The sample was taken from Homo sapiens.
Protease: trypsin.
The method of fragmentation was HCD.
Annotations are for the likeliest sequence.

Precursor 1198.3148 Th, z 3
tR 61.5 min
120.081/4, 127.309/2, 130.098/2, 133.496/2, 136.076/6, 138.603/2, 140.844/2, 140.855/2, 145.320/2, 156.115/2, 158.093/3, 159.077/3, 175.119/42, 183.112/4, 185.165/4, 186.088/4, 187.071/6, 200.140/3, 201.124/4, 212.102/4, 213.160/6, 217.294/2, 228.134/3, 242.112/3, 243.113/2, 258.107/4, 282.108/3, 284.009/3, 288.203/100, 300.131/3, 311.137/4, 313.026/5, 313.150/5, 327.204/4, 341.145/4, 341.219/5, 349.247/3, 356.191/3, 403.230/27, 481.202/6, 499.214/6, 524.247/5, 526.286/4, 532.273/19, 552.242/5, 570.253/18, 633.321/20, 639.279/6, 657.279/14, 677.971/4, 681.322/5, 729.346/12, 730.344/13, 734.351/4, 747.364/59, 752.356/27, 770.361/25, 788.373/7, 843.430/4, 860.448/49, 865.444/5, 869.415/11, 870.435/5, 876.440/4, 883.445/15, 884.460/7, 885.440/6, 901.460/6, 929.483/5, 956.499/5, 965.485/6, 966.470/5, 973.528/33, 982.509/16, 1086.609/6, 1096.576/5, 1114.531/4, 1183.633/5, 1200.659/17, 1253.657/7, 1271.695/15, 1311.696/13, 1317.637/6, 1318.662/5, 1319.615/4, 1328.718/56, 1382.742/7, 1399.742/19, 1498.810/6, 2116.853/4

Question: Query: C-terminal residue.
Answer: Residue: arginine (R).

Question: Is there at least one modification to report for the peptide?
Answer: No, none to report.

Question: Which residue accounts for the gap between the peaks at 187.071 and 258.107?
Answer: For a gap of 71.036, the match is alanine (A), with residue mass 71.037.

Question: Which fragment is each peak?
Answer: 175.119 is y1, 288.203 is y2, 403.230 is y3, 532.273 is y4, 633.321 is y5, 747.364 is y6, 860.448 is y7, 973.528 is y8, 1086.609 is y9, 1200.659 is y10, 1271.695 is y11, 1328.718 is y12, 1399.742 is y13, 1498.810 is y14, 187.071 is b2, 258.107 is b3, 788.373 is b9, 901.460 is b10, 158.093 is y1-NH3, 729.346 is y6-H2O, 956.499 is y8-NH3, 1183.633 is y10-NH3, 1311.696 is y12-NH3, 341.145 is b4-H2O, 499.214 is b6-H2O, 570.253 is b7-H2O, 657.279 is b8-H2O, 770.361 is b9-H2O, 883.445 is b10-H2O, 159.077 is a2, 183.112 is SI-H2O internal, 185.165 is IV-CO internal, 186.088 is GQ internal, 200.140 is NI-CO internal, 201.124 is SI internal, 213.160 is IV internal, 228.134 is NI internal, 300.131 is GQN internal, 327.204 is IVN internal, 341.219 is NII internal, 356.191 is QNI internal

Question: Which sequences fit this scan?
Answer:
* DAATGTASIIVNNEGQNIIVIVAGANLLLNTEDLR, near certain, 99%